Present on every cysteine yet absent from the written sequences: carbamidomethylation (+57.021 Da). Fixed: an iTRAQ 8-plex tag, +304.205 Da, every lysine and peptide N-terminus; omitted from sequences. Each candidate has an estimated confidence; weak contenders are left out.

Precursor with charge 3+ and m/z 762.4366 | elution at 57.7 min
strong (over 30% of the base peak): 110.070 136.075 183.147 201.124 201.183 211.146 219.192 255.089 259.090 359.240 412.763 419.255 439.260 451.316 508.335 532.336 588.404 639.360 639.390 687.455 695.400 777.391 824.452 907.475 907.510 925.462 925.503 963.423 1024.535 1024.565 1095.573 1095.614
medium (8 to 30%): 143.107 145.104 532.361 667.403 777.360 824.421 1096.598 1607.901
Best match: NLYETVAPLLDIMGK
Posterior probability: 99%
Calculated monoisotopic mass: 2284.2962 Da
Precursor mass error: -3.6 ppm
Intensity explained: 51%
Bonds covered: 10 of 14
From protein: Glyoxylate/succinic semialdehyde reductase (Ahy_A08g038966, A0A445BUV7)
Residues: 200-214
Organism: Arachis hypogaea
Labelled peaks: 451.32 is y1 +K | 508.34 is y2 +G | 639.39 is y3 +M | 419.26 is b1 +N | 532.34 is b2 +L | 695.40 is b3 +Y | 824.45 is b4 +E | 925.50 is b5 +T | 1024.57 is b6 +V | 1095.61 is b7 +A | 907.48 is b5-18 | 667.40 is a3 | 183.15 is internal-PL-28 | 201.12 is internal-TV | 211.15 is internal-PL | 136.08 is immonium Y

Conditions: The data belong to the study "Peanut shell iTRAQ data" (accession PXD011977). Species: Arachis hypogaea. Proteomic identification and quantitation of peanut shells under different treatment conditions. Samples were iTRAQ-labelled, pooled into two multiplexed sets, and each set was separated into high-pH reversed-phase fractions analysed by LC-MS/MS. Sample conditions: run type: fraction series; material: shell; extract: high-pH reversed-phase peptide fraction; itraq channels: mixed treatment conditions. The proteins had been digested by trypsin. Analysis was carried out on TripleTOF 5600.